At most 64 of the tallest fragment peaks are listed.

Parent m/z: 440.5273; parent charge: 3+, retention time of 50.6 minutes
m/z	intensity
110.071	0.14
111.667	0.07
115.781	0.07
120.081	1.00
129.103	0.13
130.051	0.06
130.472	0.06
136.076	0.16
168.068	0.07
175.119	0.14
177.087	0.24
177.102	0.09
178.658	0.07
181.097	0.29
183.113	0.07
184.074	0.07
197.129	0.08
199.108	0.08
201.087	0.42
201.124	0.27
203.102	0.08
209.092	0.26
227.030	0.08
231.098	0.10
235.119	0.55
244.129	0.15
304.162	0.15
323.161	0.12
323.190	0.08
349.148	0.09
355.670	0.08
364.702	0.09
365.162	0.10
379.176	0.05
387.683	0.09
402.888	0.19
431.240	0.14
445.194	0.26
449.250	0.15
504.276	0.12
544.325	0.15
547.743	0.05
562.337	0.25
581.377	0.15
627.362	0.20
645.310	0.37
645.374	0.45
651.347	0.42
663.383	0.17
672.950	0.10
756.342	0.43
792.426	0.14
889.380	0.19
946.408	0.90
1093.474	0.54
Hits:
1. EPFGDEGFHER [very strong, 99%]
Mods: none
Theoretical neutral mass: 1318.5578 Da
Matched intensity: 43%
Bond coverage: 7 of 10
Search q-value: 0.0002
Source protein: Transforming growth factor beta-1-induced transcript 1 protein (TGFB1I1, O43294)
Position in protein: 318-328
Peak labels: 110.071: immonium H; 120.081: immonium F; 175.119: y1; 199.108: a2; 209.092: b2-H2O; 304.162: y2; 323.161: y5^2; 365.162: y9^3; 387.683: y6^2; 445.194: y7^2; 645.310: y5; 756.342: y6-H2O; 889.380: y7; 946.408: y8; 1093.474: y9

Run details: Organism of origin: Homo sapiens. The peptides under study were measured in the absence of a protease digestion step. Spectra were acquired on Orbitrap Ascend.